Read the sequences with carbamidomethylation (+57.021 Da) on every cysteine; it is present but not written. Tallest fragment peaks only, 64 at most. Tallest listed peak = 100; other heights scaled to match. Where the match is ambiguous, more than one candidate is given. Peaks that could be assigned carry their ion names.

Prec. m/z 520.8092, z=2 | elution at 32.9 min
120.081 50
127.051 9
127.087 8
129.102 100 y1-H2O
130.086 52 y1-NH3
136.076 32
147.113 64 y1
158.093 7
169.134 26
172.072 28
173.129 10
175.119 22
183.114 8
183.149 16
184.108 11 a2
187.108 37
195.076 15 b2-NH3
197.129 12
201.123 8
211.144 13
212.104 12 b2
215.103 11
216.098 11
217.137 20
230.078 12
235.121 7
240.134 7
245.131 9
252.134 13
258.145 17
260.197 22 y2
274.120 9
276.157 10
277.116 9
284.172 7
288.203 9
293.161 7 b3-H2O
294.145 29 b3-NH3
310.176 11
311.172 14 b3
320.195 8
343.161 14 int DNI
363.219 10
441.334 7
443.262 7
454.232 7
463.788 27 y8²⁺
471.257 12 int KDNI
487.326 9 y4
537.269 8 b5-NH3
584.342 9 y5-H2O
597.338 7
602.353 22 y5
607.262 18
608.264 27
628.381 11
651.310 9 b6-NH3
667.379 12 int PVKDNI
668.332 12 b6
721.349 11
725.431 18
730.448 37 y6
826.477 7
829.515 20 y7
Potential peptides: {"NPVKDNILK": 0.99}
Elemental formula: C46H81N13O14; Error: +1.2 ppm; Matched intensity: 47%; Cleavages seen: 8 of 8; Source protein: M18 family aminopeptidase (TDE_2589, Q73K28); Protein positions: 219-227; Species: Treponema denticola; Measured neutral mass: 1039.604 Da

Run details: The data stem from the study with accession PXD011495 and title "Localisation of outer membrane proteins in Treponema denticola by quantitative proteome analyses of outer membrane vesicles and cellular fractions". Sample origin: Treponema denticola ATCC 35405. The sample: strain: ATCC 35405. Enzyme: trypsin. Spectra were acquired by HCD fragmentation; the instrument was Q Exactive.